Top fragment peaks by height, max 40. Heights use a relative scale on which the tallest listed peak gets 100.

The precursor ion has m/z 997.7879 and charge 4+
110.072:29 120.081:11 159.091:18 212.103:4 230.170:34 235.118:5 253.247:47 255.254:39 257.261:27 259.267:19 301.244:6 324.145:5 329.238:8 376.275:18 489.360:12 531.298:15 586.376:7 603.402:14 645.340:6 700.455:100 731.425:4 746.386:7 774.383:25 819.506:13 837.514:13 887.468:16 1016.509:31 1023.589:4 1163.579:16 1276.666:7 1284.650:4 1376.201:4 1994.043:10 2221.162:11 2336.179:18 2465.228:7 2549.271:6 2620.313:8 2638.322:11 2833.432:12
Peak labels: y1 +K[TMT6plex] at 376.275 | y2 +L at 489.360 | y3 +N at 603.402 | y4 +P at 700.455 | y5 +H at 837.514 | y6 +W at 1023.589 | b1 +[TMT6plex]-V at 329.238 | b3 +SD at 531.298 | b4 +N at 645.340 | b5 +E at 774.383 | b6 +L at 887.468 | b7 +E at 1016.509 | b8 +F at 1163.579 | b9 +L at 1276.666 | b14 at 1994.043 | b20 at 2638.322 | b21++ +L at 1376.201 | y3-NH3 at 586.376 | b19-H2O at 2549.271 | b20-H2O at 2620.313 | a1 at 301.244 | a5 at 746.386 | internal-PN at 212.103 | internal-HP at 235.118 | internal-WH at 324.145 | imm. H at 110.072 | imm. F at 120.081 | imm. W at 159.091 | intact tag at 230.170
Top candidate: [TMT6plex]-VSDNELEFLTGSDK[TMT6plex]IDDETALTLWHPNLK[TMT6plex], probability 99%
Mods: a TMT 6/10/11-plex tag on the N-terminus, a TMT 6/10/11-plex tag on K14 and a TMT 6/10/11-plex tag on K29 | Molecular formula: C170[13C]12H286N39[15N]3O57 | Explained intensity: 69% | Protein match: fructokinase (KIW84_057973, A0A9D4X4P7) | Measured neutral mass: 3987.122 Da | Stretches of unproven order: S2-D3, T10-K14, I15-A20, T22-L23

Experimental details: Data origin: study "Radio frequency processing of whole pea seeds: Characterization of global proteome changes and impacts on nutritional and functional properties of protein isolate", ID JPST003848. Source species: Lathyrus oleraceus subsp. oleraceus. The proteins underwent trypsin digestion. The spectra were recorded on Q Exactive.